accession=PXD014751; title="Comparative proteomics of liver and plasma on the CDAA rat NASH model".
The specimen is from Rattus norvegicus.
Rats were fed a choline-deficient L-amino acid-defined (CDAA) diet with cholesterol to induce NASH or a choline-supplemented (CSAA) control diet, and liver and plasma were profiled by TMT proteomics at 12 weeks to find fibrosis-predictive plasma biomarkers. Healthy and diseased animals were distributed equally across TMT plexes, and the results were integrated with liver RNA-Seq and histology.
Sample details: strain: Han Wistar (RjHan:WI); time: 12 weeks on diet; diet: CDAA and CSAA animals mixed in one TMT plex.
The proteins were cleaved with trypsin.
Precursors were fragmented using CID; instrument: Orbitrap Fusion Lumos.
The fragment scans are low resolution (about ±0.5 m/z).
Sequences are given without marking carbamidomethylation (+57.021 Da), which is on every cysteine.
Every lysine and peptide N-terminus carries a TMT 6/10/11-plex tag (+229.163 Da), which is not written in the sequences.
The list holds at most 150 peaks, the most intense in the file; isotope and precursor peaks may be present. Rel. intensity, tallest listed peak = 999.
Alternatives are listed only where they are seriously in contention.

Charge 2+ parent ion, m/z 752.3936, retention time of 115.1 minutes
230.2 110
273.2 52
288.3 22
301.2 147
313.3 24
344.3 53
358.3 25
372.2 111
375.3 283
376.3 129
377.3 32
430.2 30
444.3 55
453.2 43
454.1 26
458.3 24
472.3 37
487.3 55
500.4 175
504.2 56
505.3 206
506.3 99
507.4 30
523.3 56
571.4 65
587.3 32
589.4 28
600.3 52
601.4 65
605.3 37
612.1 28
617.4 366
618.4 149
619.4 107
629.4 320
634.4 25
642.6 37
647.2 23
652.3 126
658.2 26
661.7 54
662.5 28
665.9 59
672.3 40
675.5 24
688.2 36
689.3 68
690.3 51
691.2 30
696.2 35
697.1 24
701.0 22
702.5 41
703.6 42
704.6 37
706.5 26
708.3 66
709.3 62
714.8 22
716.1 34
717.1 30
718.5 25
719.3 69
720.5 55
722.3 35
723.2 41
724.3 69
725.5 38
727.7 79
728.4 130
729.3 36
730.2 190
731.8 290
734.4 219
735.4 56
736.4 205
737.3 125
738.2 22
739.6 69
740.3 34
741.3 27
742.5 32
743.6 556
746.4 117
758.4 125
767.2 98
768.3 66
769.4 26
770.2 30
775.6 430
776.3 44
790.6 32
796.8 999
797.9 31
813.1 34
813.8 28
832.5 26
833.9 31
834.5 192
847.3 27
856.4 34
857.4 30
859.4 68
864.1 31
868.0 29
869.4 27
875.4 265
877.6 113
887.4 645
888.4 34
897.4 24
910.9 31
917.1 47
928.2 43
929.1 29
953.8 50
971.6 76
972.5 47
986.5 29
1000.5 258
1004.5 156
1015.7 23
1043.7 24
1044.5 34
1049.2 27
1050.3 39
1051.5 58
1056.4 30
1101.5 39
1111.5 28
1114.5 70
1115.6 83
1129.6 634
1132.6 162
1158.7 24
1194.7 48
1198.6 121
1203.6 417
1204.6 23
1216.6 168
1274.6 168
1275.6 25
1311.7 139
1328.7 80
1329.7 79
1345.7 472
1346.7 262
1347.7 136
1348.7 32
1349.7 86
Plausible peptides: {"AAQEEELESLR": 0.99}
Modifications: only the fixed ones | Calculated mass: 1502.7779 Da | Precursor mass error: -3.5 ppm | Species: Rattus norvegicus | Precursor neutral mass: 1502.773 Da | Order not fixed by the main ion series: L10-R11
Annotated peaks: 288.3 is y2, 375.3 is y3, 504.2 is y4, 617.4 is y5, 746.4 is y6, 875.4 is y7, 1004.5 is y8, 1132.6 is y9, 1203.6 is y10, 301.2 is b1, 372.2 is b2, 500.4 is b3, 629.4 is b4, 758.4 is b5, 887.4 is b6, 1000.5 is b7, 1129.6 is b8, 1216.6 is b9, 358.3 is y3-NH3, 728.4 is y6-H2O, 986.5 is y8-H2O, 1114.5 is y9-H2O, 1115.6 is y9-NH3, 1111.5 is b8-H2O, 1198.6 is b9-H2O, 1311.7 is b10-H2O, 273.2 is a1, 344.3 is a2, 472.3 is a3, 601.4 is a4, 743.6 is precursor-H2O^2, 618.4 is y5+i, 888.4 is b6+i, 1204.6 is y10+i